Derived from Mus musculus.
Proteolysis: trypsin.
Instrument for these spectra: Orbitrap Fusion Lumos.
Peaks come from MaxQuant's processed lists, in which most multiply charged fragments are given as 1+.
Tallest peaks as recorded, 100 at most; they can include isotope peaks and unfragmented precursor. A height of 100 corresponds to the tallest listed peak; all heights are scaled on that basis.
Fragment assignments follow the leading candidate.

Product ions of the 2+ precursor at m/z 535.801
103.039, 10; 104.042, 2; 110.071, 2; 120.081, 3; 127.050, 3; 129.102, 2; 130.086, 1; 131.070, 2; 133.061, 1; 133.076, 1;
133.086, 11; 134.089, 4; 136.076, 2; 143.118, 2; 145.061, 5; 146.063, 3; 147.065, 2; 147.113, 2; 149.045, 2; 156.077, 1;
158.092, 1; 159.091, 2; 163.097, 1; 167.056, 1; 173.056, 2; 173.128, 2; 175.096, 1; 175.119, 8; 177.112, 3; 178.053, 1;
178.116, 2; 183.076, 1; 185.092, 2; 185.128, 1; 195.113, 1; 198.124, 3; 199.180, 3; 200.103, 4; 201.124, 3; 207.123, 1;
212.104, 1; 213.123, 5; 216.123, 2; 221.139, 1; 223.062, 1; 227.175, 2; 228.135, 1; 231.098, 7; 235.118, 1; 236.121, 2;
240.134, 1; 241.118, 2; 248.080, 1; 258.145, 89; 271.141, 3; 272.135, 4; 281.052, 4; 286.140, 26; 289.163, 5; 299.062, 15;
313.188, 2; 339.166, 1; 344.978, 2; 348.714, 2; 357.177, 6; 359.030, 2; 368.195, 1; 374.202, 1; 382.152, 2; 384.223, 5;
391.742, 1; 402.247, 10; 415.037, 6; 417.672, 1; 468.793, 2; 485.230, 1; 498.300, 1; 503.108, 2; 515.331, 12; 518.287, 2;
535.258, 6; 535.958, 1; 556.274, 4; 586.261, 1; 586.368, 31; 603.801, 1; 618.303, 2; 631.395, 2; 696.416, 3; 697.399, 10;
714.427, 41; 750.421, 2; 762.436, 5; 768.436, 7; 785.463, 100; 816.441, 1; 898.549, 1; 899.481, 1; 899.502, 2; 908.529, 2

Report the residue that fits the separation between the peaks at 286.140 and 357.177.
The residue matching the gap of 71.037 is alanine (A), residue mass 71.037.

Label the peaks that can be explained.
y7+	785.46
a2+	258.15
y6+	714.43
y5+	586.37
b2+	286.14
y4+	515.33
y3+	402.25
y6-NH3+	697.40
y1+	175.12
y7-NH3+	768.44
b3+	357.18
y2+	289.16
internal LAQA	384.22
a1+	145.06
internal AQ	200.10
y2-NH3+	272.14
b5+	556.27
internal AQA	271.14
internal LI-CO	199.18
internal LAQ	313.19
internal LI	227.18
b1+	173.06
y8+	898.55
internal LA	185.13
y1-NH3+	158.09
internal IN	228.14
y4-NH3+	498.30
b3-H2O+	339.17

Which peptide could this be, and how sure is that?
* (cam)-DLAQALINR (confidence 85%)

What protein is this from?
Nucleolar protein 1 (Nop2, E9QN31), residues 308 to 316.

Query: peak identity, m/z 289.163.
m/z 289.163 = y2+; the last 2 residues (NR), charge 1+.